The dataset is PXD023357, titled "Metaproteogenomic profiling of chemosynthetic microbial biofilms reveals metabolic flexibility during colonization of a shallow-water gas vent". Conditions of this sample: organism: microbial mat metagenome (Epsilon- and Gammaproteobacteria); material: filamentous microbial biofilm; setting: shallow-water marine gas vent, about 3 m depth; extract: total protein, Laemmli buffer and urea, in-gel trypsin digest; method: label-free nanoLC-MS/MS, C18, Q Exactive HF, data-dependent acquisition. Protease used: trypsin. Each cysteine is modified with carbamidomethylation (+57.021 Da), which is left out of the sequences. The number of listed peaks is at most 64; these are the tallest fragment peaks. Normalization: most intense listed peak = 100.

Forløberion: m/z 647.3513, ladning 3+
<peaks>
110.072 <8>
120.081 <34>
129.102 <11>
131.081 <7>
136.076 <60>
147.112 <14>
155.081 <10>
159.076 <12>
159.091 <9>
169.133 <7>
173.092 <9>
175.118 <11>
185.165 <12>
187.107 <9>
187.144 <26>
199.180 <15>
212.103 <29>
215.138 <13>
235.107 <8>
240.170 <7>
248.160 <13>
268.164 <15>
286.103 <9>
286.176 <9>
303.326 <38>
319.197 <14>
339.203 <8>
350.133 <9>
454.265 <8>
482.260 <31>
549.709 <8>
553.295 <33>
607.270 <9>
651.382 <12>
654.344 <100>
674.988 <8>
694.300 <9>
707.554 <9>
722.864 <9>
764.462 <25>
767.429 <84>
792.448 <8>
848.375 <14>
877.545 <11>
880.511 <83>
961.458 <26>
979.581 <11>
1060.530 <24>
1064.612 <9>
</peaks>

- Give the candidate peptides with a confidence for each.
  {"ASAYDVSPGLVLLTAYATK": 0.99}

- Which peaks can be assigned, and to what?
  y6 (654.344); y7 (767.429); y8 (880.511); immonium Y (136.076); y5 (553.295); y4 (482.260); b3-H2O (212.103); internal LT-CO (187.144); b10 (961.458); b11 (1060.530); internal PGL (268.164); y3 (319.197); y1 (147.112); b9 (848.375); y2 (248.160); internal LT (215.138); b2 (159.076); y9 (979.581); y1-H2O (129.102); internal PG (155.081); b7 (694.300); internal AYD (350.133); internal LTA (286.176); b6 (607.270); internal TA (173.092); internal VS (187.107); internal AY (235.107); a2 (131.081)

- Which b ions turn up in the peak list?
  b2, b6, b7, b9, b10 and b11.

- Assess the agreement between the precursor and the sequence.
  Theory gives m/z 647.3507; the error is then +0.9 ppm.